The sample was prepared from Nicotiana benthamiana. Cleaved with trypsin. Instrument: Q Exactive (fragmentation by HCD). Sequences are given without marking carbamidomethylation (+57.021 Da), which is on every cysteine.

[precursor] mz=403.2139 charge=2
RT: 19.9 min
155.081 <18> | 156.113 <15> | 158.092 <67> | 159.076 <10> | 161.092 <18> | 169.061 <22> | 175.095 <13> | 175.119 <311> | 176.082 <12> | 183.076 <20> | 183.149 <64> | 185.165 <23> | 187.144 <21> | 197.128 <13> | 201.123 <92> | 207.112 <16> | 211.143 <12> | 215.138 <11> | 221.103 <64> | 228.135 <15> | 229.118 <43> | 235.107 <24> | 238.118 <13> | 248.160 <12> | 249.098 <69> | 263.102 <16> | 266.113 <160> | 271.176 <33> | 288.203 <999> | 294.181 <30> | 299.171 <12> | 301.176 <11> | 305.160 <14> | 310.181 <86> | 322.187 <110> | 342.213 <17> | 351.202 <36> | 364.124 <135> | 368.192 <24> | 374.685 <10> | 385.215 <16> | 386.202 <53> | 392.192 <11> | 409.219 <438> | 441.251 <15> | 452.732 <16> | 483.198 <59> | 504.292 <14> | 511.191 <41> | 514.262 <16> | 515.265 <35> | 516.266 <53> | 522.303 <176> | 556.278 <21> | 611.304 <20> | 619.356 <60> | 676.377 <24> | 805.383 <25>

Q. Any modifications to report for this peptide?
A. The answer is no.

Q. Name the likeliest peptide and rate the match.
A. EGPLSFR (0.99)

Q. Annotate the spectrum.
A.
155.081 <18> [internal GP] | 156.113 <15> [unassigned] | 158.092 <67> [y1-17] | 159.076 <10> [a2] | 161.092 <18> [unassigned] | 169.061 <22> [b2-18] | 175.095 <13> [unassigned] | 175.119 <311> [y1] | 176.082 <12> [unassigned] | 183.076 <20> [unassigned] | 183.149 <64> [internal PL-28] | 185.165 <23> [unassigned] | 187.144 <21> [unassigned] | 197.128 <13> [unassigned] | 201.123 <92> [internal LS] | 207.112 <16> [internal SF-28] | 211.143 <12> [internal PL] | 215.138 <11> [unassigned] | 221.103 <64> [unassigned] | 228.135 <15> [unassigned] | 229.118 <43> [unassigned] | 235.107 <24> [internal SF] | 238.118 <13> [unassigned] | 248.160 <12> [unassigned] | 249.098 <69> [unassigned] | 263.102 <16> [unassigned] | 266.113 <160> [b3-18] | 271.176 <33> [unassigned] | 288.203 <999> [unassigned] | 294.181 <30> [unassigned] | 299.171 <12> [unassigned] | 301.176 <11> [y5-18^2] | 305.160 <14> [y2-17] | 310.181 <86> [y5^2] | 322.187 <110> [y2] | 342.213 <17> [unassigned] | 351.202 <36> [unassigned] | 364.124 <135> [unassigned] | 368.192 <24> [unassigned] | 374.685 <10> [unassigned] | 385.215 <16> [unassigned] | 386.202 <53> [unassigned] | 392.192 <11> [y3-17] | 409.219 <438> [y3] | 441.251 <15> [unassigned] | 452.732 <16> [unassigned] | 483.198 <59> [unassigned] | 504.292 <14> [y4-18] | 511.191 <41> [unassigned] | 514.262 <16> [unassigned] | 515.265 <35> [unassigned] | 516.266 <53> [unassigned] | 522.303 <176> [y4] | 556.278 <21> [unassigned] | 611.304 <20> [unassigned] | 619.356 <60> [y5] | 676.377 <24> [y6] | 805.383 <25> [unassigned]